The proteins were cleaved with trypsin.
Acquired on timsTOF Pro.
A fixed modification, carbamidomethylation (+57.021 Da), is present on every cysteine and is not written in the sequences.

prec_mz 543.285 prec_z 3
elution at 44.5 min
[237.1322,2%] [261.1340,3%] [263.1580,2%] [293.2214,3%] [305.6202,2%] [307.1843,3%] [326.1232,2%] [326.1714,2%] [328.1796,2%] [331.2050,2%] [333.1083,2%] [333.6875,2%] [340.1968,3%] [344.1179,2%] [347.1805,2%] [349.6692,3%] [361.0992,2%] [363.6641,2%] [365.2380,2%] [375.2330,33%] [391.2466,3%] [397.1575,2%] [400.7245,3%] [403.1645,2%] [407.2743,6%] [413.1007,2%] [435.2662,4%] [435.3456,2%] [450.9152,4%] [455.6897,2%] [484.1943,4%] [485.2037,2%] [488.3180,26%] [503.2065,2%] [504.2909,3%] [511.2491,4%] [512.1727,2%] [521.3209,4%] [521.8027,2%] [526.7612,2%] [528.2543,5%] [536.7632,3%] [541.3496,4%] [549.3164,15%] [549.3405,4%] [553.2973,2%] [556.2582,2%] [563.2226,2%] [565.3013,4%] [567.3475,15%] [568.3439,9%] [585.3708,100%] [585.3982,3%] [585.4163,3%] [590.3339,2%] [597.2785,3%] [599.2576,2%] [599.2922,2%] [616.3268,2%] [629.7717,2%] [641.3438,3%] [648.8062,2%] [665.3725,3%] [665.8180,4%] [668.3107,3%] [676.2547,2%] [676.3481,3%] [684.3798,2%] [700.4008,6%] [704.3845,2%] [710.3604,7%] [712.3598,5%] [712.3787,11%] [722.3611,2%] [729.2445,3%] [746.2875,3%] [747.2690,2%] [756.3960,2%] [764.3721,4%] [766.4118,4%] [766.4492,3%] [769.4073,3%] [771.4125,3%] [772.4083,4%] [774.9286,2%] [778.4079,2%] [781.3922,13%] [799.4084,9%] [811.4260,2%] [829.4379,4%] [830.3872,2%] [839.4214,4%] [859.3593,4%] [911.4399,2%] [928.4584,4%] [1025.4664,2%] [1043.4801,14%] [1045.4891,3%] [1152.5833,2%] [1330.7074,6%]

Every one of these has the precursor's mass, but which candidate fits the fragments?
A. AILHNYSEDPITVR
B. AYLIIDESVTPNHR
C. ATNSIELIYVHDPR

A, which is AILHNYSEDPITVR.

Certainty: 99%
Identified fragments:
585.3708,y(5)
375.2330,y(3)
488.3180,y(4)
549.3164,b(5)
1043.4801,b(9)
781.3922,b(7)-H2O
712.3787,b(6)
799.4084,b(7)
568.3439,y(5)-NH3
700.4008,y(6)
407.2743,a(4)
528.2543,internal-LHNY
435.2662,b(4)
928.4584,b(8)
521.3209,a(5)
829.4379,y(7)
665.8180,y(11)++
771.4125,a(7)
684.3798,a(6)
1025.4664,b(9)-H2O
811.4260,y(7)-H2O
722.3611,y(12)++
326.1714,internal-DPI
911.4399,b(8)-NH3